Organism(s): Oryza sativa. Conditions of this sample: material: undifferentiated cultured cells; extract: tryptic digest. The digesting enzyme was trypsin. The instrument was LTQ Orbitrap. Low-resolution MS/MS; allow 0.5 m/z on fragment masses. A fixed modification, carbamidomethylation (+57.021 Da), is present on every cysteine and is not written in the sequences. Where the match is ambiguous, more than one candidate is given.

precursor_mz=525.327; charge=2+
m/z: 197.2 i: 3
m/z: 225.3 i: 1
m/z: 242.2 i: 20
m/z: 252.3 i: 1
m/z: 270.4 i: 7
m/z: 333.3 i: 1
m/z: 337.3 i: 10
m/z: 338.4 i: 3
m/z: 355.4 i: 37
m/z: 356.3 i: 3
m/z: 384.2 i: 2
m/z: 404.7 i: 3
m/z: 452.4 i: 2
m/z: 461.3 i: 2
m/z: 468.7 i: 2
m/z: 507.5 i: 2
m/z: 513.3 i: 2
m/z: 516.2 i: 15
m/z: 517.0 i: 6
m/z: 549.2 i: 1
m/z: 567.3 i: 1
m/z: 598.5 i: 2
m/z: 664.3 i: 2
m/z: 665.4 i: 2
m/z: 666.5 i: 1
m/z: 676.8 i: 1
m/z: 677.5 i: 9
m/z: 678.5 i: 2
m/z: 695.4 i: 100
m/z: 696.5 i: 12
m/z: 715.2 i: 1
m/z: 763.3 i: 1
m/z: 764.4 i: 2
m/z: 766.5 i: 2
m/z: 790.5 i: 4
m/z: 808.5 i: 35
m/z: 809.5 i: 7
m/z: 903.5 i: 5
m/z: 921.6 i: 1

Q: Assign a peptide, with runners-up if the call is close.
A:
  LKIPGSAVHK, 0.99

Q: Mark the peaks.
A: {"y(7)": 695.4, "y(8) +I": 808.5, "y(8)^2": 404.7, "b(2) +LK": 242.2, "b(3) +I": 355.4, "b(8)": 766.5, "b(9) +H": 903.5, "y(7)-H2O": 677.5, "y(8)-H2O": 790.5, "b(3)-H2O": 337.3, "precursor-H2O^2": 516.2, "b(3) M+1": 356.3, "y(7)-H2O M+1": 678.5, "y(7) M+1": 696.5, "y(8) M+1": 809.5}

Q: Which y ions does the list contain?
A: y7 and y8.

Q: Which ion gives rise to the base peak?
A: At m/z 695.4: y(7), corresponding to the last 7 residues (PGSAVHK), charge 1+.

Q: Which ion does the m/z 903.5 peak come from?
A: The annotation at m/z 903.5 is b(9), which stands for the first 9 residues (LKIPGSAVH), charge 1+.

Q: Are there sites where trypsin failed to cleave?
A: Missed cleavage count: 1; located after K2.